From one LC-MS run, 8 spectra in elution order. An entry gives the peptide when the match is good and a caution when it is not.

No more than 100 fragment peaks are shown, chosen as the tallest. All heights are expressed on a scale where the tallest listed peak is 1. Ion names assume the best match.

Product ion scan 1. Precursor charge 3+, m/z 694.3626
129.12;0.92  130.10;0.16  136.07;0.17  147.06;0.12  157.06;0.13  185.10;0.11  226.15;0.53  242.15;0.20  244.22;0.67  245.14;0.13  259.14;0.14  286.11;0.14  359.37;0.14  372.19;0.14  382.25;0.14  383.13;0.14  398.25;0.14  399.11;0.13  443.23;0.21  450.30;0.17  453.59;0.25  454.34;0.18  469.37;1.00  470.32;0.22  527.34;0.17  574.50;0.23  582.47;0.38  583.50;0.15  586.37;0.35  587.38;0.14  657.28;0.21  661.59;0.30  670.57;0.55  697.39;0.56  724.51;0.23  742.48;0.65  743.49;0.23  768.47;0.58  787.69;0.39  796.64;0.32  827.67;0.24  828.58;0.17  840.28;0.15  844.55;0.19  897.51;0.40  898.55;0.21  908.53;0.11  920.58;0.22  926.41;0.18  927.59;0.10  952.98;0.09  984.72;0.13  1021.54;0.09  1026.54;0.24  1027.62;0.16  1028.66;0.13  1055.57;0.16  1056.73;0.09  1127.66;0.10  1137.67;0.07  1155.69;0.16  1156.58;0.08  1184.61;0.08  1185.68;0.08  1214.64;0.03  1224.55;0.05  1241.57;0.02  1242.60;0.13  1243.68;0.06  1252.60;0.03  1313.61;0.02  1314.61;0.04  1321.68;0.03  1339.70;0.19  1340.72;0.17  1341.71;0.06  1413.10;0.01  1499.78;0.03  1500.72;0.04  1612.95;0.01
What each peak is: 129.12 is y1-H2O+ | 147.06 is y1+ | 226.15 is y2-H2O+ | 242.15 is b2+ | 244.22 is y2+ | 372.19 is y3+ or b7++ | 469.37 is y4+ | 470.32 is y4+ isotope | 527.34 is b5+ | 582.47 is y5+ | 583.50 is y5+ isotope | 586.37 is a6+ | 657.28 is b12++ | 661.59 is y12-H2O++ | 670.57 is y12++ | 697.39 is y6+ | 724.51 is b7-H2O+ | 742.48 is b7+ | 743.49 is b7+ isotope | 768.47 is y7+ | 897.51 is y8+ | 898.55 is y8+ isotope | 908.53 is b9-H2O+ | 920.58 is y17++ | 926.41 is b9+ | 927.59 is b9+ isotope | 984.72 is y18++ | 1026.54 is y9+ | 1027.62 is y9+ isotope | 1055.57 is b10+ | 1056.73 is b10+ isotope | 1137.67 is y10-H2O+ | 1155.69 is y10+ | 1156.58 is y10+ isotope | 1184.61 is b11+ | 1224.55 is y11-H2O+ | 1242.60 is y11+ | 1243.68 is y11+ isotope | 1313.61 is b12+ | 1321.68 is y12-H2O+ | 1339.70 is y12+ | 1340.72 is y12+ isotope | 1499.78 is b14+ | 1612.95 is b15+
Proposed sequence: LKN[+0.9840]GLSQPSEEEADIPKPK
Confidence: very high
Error: -1.4 ppm | Order not shown by the fragments: N3-L5, S6-Q7, P16-K17

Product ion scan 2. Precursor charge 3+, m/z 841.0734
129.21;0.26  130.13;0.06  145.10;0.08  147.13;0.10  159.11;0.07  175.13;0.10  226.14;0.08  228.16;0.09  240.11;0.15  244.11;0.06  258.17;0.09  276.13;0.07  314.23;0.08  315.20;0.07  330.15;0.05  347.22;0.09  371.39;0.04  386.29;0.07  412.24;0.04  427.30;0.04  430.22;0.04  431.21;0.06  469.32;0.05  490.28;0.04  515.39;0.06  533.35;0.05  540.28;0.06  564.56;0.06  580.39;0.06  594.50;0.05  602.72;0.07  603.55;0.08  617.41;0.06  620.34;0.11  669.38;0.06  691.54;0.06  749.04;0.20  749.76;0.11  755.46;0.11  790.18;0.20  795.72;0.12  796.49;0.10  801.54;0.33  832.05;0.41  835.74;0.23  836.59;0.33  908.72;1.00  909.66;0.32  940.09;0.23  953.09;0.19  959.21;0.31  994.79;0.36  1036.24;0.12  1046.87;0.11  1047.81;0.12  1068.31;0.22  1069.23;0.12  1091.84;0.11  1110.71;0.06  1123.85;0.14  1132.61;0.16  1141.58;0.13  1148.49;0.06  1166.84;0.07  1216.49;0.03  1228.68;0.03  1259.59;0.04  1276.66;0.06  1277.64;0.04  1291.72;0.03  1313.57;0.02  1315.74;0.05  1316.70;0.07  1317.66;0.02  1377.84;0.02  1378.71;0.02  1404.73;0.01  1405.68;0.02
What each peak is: 129.21 is y1-H2O+ | 147.13 is y1+ | 240.11 is b3-H2O+ | 258.17 is b3+ | 276.13 is y2+ | 330.15 is y3-NH3+ | 347.22 is y3+ | 386.29 is b4+ | 533.35 is b5+ | 755.46 is y20+++ | 795.72 is y13++ | 908.72 is y16++ | 959.21 is y17++ | 994.79 is y18++ | 1068.31 is y19++ | 1148.49 is y10+ | 1259.59 is y11-NH3+ | 1276.66 is y11+ | 1277.64 is y11+ isotope | 1404.73 is y12+
Proposed sequence: ASVQM[+15.9949]ATPGAWKQQESSEQLAEK at M+1
Confidence: high
Lower-ranked matches: ASVQM[+15.9949]ATPGAWKQ[+0.9840]QESSEQLAEK, very low
Deamidation and a 13C precursor both add about 1 Da.
Order not shown by the fragments: A1-V3, P8-A10, Q14-L20

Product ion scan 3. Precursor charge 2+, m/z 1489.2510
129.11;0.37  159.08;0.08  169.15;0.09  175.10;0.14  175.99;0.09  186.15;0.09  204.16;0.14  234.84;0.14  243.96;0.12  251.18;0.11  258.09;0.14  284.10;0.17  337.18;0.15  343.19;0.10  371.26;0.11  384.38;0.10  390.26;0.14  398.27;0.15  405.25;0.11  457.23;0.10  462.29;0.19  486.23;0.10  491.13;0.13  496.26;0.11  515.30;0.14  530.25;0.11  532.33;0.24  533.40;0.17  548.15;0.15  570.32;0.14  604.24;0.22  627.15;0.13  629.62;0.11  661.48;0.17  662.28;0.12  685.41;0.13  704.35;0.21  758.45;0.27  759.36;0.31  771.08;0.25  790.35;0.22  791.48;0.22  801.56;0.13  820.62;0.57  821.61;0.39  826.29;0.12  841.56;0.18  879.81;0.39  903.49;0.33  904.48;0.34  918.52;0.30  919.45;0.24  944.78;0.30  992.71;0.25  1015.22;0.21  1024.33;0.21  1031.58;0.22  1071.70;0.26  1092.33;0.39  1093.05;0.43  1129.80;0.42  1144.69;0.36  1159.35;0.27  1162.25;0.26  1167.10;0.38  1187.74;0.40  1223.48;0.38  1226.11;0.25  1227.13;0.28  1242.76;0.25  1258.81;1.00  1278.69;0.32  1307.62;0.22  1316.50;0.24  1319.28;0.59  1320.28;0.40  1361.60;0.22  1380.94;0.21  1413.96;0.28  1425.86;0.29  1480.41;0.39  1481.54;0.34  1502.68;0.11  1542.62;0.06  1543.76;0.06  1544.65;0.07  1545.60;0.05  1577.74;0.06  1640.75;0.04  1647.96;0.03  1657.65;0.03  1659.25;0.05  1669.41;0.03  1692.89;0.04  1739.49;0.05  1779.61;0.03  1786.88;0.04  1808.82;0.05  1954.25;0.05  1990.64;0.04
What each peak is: 129.11 is y1-H2O+ | 258.09 is y2-NH3+ | 462.29 is b4+ | 515.30 is b5-H2O+ or y4-NH3+ | 532.33 is y4+ | 604.24 is b6+ | 661.48 is y5+ or b7+ | 790.35 is y6+ | 903.49 is b9+ | 918.52 is y7+ | 1031.58 is y8+ | 1144.69 is y9+ | 1223.48 is b22++ | 1502.68 is y12+
Proposed sequence: FAKDAAGLESQLQDTQELLQEETRQK at M+1
Confidence: moderate
Lower-ranked matches: FAKDAAGLESQLQ[+0.9840]DTQELLQEETRQK, very low; FAKDAAGLESQ[+0.9840]LQDTQELLQEETRQK, very low
Deamidation and a 13C precursor both add about 1 Da.

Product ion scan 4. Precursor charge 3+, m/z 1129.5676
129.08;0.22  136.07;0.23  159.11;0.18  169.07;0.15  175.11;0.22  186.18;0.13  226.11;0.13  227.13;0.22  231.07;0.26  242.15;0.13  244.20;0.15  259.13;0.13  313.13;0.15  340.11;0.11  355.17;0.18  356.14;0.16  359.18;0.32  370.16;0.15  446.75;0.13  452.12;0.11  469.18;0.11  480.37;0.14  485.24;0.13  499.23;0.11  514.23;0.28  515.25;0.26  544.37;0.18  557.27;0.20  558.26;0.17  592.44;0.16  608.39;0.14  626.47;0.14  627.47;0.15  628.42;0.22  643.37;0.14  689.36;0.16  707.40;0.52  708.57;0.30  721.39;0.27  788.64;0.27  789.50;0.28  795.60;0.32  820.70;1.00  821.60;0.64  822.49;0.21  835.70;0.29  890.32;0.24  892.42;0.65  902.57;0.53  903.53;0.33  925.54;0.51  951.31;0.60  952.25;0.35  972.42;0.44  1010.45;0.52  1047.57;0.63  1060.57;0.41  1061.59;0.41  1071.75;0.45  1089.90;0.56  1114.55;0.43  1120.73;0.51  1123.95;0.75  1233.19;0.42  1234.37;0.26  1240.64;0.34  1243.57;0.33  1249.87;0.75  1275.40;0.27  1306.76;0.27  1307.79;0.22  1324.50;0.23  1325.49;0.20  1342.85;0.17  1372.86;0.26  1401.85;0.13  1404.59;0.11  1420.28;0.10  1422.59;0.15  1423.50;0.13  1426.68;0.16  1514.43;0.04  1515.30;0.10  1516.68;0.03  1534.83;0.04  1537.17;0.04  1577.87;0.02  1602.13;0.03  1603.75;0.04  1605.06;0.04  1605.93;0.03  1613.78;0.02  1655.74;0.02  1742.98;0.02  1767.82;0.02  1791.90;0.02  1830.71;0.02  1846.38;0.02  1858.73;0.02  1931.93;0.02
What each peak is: 175.11 is y1+ | 231.07 is b2+ | 359.18 is b3+ | 627.47 is b17+++ | 689.36 is y13++ | 721.39 is b7-H2O+ | 835.70 is b15++ | 892.42 is b16++ | 902.57 is y8+ | 903.53 is y8+ isotope | 972.42 is y18++ | 1060.57 is y10+ | 1306.76 is y12+ or b12+ | 1324.50 is y24++ | 1422.59 is y26++ | 1426.68 is b13-NH3+ | 1514.43 is y28++ | 1603.75 is y15+
Proposed sequence: TEQPSPVVHSFPHPELPEAFVGTPISNTSQR at M+1
Confidence: low
Lower-ranked matches: TEQPSPVVHSFPHPELPEAFVGTPISN[+0.9840]TSQR, very low
Deamidation and a 13C precursor both add about 1 Da.

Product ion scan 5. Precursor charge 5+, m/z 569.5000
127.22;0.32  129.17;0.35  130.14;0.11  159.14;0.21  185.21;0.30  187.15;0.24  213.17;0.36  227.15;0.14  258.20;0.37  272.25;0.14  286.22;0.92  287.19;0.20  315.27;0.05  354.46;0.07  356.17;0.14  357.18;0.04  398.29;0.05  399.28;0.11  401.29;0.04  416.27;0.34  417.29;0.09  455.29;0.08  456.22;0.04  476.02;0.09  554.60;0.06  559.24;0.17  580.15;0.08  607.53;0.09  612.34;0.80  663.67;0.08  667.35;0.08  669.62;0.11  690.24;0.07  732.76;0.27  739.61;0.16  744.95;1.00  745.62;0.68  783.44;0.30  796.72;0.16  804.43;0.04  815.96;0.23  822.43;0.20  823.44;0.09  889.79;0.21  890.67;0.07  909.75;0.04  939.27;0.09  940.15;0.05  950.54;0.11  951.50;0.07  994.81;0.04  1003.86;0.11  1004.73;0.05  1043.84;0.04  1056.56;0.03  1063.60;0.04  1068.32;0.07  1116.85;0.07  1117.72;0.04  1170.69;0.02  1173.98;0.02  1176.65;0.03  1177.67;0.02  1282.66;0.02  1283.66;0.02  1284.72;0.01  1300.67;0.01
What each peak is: 129.17 is y1-H2O+ | 159.14 is imm W | 258.20 is a2+ | 286.22 is b2+ | 354.46 is y6++ | 398.29 is y4-H2O+ | 399.28 is b3+ | 416.27 is y4+ | 417.29 is y4+ isotope | 476.02 is y8++ | 669.62 is y17+++ | 732.76 is y13++ | 744.95 is y19+++ | 783.44 is y20+++ | 796.72 is y14++ | 804.43 is y7-H2O+ | 822.43 is y7+ | 823.44 is y7+ isotope | 889.79 is y15++ | 939.27 is y16++ | 950.54 is y8+ | 951.50 is y8+ isotope | 1003.86 is y17++ | 1063.60 is y9+ | 1068.32 is y18++ | 1116.85 is y19++ | 1176.65 is y10+ | 1177.67 is y10+ isotope
Proposed sequence: VWIPDPEEVWKSAELLKDYKPGDK at M+1
Confidence: very high
Order not shown by the fragments: V1-W2, S12-E14, Y19-K20, P21-K24

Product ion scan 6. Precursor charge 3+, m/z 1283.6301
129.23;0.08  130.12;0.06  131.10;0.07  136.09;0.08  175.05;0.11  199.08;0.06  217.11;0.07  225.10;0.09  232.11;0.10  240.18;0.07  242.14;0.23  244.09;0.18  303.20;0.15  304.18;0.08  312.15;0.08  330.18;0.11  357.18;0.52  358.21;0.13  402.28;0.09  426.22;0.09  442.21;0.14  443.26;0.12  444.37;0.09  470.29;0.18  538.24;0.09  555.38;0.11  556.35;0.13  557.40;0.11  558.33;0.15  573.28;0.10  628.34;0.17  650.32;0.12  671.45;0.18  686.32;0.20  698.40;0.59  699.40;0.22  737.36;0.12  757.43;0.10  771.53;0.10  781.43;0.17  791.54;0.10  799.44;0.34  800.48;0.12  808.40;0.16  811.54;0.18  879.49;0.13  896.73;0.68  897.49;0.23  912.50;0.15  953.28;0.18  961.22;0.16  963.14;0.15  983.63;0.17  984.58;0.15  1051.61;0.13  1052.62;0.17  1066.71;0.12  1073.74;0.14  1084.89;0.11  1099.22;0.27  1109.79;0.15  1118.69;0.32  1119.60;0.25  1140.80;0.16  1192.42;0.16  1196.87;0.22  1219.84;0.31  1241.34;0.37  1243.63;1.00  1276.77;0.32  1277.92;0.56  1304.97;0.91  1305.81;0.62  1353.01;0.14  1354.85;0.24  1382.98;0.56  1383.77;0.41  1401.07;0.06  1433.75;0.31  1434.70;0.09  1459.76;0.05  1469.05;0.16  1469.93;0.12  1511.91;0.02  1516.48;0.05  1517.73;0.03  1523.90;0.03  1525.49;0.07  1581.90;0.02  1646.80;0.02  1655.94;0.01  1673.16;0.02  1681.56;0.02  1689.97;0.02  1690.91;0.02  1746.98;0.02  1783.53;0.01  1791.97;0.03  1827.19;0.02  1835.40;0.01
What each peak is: 175.05 is y1+ | 225.10 is b2-NH3+ | 232.11 is y2+ | 242.14 is b2+ | 303.20 is y3+ | 357.18 is b3+ | 358.21 is b3+ isotope | 402.28 is y4+ | 470.29 is b4+ | 686.32 is b6+ | 698.40 is y7+ | 699.40 is y7+ isotope | 781.43 is b7-H2O+ | 799.44 is b7+ | 800.48 is b7+ isotope | 811.54 is y8+ | 912.50 is b8+ | 983.63 is b9+ | 1066.71 is y20-H2O++ or b10-H2O+ | 1118.69 is y21++ | 1219.84 is y23++ | 1276.77 is y24++ | 1277.92 is p-H2O+++ | 1304.97 is y25++ | 1354.85 is y26++ | 1382.98 is y27++ | 1433.75 is y28++ | 1469.05 is y29++ | 1523.90 is y14+ | 1646.80 is y32++
Proposed sequence: LQDISELLATGVGLSDSEVEPDGEHN[+0.9840]TTELPQAVAGR
Confidence: moderate

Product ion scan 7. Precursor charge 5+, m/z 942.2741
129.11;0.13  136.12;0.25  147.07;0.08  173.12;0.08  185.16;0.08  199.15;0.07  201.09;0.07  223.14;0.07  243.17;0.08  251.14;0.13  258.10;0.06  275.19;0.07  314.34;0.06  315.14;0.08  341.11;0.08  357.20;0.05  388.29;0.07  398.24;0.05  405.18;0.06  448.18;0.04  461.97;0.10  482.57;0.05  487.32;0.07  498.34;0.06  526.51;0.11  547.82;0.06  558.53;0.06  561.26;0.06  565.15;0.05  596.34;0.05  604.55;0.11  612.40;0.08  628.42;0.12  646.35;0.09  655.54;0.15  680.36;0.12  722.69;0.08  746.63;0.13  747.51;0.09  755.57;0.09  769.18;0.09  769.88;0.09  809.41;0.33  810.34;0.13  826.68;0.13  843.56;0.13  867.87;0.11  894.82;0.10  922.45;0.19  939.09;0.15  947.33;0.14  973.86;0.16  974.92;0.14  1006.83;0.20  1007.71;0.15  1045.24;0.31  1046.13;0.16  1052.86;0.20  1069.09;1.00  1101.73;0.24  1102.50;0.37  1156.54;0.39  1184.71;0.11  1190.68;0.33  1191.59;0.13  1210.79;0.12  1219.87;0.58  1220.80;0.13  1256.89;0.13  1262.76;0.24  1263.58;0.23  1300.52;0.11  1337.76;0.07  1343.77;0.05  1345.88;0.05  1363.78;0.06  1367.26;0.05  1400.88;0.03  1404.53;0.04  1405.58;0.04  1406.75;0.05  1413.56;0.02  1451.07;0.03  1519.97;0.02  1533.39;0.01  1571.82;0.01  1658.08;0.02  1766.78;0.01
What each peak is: 129.11 is y1-H2O+ | 136.12 is imm Y | 147.07 is y1+ | 223.14 is a2+ | 251.14 is b2+ | 258.10 is y2-NH3+ | 275.19 is y2+ | 388.29 is y3+ | 405.18 is b7++ | 461.97 is b8++ | 498.34 is y4-H2O+ | 526.51 is b9++ | 565.15 is b5+ | 628.42 is y5-NH3+ | 680.36 is b6+ | 809.41 is b7+ | 810.34 is b7+ isotope | 894.82 is b16++ | 922.45 is b8+ | 973.86 is y24+++ | 1006.83 is y25+++ | 1045.24 is y26+++ | 1101.73 is y28+++ | 1190.68 is y30+++ | 1210.79 is y20++ | 1404.53 is b12+ | 1405.58 is b12+ isotope
Proposed sequence: HLSNLDELESCYVADVQTIRDEHQQALELLRAELEEQLQK at M+1
Confidence: moderate

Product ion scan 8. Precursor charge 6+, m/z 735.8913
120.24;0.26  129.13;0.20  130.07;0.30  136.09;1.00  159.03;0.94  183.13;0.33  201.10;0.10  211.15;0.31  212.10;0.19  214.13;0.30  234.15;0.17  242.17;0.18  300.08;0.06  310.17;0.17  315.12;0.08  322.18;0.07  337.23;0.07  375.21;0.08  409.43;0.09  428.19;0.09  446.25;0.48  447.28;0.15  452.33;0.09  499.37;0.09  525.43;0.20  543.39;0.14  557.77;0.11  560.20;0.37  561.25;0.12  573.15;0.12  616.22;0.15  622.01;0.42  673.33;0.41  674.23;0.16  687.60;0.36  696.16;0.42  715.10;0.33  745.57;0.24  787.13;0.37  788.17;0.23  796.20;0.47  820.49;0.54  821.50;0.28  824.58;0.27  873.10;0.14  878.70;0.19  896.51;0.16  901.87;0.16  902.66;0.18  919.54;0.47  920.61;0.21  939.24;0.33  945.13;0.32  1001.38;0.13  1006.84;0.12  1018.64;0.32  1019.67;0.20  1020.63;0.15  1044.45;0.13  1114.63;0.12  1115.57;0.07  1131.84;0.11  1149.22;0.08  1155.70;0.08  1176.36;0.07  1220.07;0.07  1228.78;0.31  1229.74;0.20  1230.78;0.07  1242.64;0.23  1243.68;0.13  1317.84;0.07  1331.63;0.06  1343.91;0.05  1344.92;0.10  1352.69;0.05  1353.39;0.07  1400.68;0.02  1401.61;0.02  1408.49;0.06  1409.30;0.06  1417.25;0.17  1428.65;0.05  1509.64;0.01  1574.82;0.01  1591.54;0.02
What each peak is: 120.24 is imm F | 129.13 is y1-H2O+ | 130.07 is y1-NH3+ | 136.09 is imm Y | 159.03 is imm W | 214.13 is a2+ | 234.15 is y2+ | 242.17 is b2+ | 428.19 is y4-H2O+ | 446.25 is y4+ | 447.28 is y4+ isotope | 452.33 is b4-H2O+ | 525.43 is b9++ | 560.20 is y5+ | 561.25 is y5+ isotope | 673.33 is y6+ | 674.23 is y6+ isotope | 696.16 is b12++ | 745.57 is b13++ | 796.20 is b14++ | 820.49 is y7+ | 821.50 is y7+ isotope | 878.70 is b23+++ | 919.54 is y8+ | 920.61 is y8+ isotope | 945.13 is b25+++ | 1018.64 is y9+ | 1019.67 is y9+ isotope | 1044.45 is b19++ | 1114.63 is y10-NH3+ | 1115.57 is y10-NH3+ isotope | 1220.07 is y20++ | 1228.78 is y11+ | 1229.74 is y11+ isotope | 1343.91 is b24-H2O++
Proposed sequence: QIIDQDKHALLDVTPNAVDRLNYAQWYPIVVFLNPDSK at M+1
Confidence: low
Lower-ranked matches: QIIDQDKHALLDVTPN[+0.9840]AVDRLNYAQWYPIVVFLNPDSK, very low; QIIDQDKHALLDVTPNAVDRLN[+0.9840]YAQWYPIVVFLNPDSK, very low; QIIDQ[+0.9840]DKHALLDVTPNAVDRLNYAQWYPIVVFLNPDSK, very low
Deamidation and a 13C precursor both add about 1 Da.

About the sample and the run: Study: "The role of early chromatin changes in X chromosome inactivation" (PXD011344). The origin of the sample is Mus musculus. Experimental condition: strain: TX1072 female embryonic stem cell line or derived clone; material: embryonic stem cell nuclear extract; extract: anti-FLAG immunoprecipitation, on-bead digest. enzyme=trypsin. Instrument: Orbitrap Fusion; fragmentation: HCD. Fragments were measured at unit resolution, so match them within 0.5 m/z.